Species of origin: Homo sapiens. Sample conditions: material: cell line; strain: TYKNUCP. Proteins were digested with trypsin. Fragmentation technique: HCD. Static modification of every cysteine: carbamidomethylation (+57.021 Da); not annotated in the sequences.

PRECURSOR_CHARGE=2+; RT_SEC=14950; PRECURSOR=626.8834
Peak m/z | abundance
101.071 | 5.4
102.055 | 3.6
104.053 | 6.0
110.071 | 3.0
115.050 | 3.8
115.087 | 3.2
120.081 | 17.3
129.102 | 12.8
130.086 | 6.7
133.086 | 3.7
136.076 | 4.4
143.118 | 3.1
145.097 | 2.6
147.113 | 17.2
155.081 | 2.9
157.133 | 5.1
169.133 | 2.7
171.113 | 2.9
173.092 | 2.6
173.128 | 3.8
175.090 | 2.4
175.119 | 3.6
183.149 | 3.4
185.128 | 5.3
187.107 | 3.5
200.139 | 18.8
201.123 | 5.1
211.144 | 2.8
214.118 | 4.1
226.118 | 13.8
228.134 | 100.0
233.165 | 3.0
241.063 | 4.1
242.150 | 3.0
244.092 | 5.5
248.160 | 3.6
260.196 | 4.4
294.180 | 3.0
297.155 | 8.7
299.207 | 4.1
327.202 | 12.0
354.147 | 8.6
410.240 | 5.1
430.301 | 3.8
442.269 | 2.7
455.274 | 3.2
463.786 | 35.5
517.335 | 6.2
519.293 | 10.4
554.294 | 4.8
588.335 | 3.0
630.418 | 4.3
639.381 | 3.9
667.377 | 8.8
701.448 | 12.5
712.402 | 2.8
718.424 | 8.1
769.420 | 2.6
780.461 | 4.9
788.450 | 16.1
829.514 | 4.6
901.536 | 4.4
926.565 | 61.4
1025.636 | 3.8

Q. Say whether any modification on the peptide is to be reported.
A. Yes. Modification list: carbamylation on the N-terminus.

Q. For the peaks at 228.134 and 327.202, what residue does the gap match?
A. Measured gap 99.068 versus residue mass 99.068: a match to valine (V).

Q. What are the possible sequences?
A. (+43.01)-AIVPQALSGIIK
How sure: very high

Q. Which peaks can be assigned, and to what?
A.
147.113: y1 +K
260.196: y2 +I
430.301: y4 +GI
517.335: y5 +S
630.418: y6 +L
701.448: y7 +A
829.514: y8 +Q
926.565: y9 +P
463.786: y9²⁺
1025.636: y10 +V
115.050: b1 +(+43.01)-A
228.134: b2 +I
327.202: b3 +V
129.102: y1-H2O
130.086: y1-NH3
455.274: y9-NH3²⁺
718.424: b7-H2O
200.139: a2
299.207: a3
143.118: int(GI-CO)
157.133: int(AL-CO)
171.113: int(GI)
173.128: int(LS-CO)
185.128: int(AL)
201.123: int(LS)
226.118: int(PQ)
297.155: int(PQA)
410.240: int(PQAL)
554.294: int(PQALSG)
101.071: Q immonium

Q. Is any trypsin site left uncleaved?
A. The peptide contains none.

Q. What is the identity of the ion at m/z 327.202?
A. The identity of the m/z 327.202 peak is b3: the first 3 residues (AIV), charge 1+.

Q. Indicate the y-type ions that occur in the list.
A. y1, y2, y4, y5, y6, y7, y8, y9 and y10.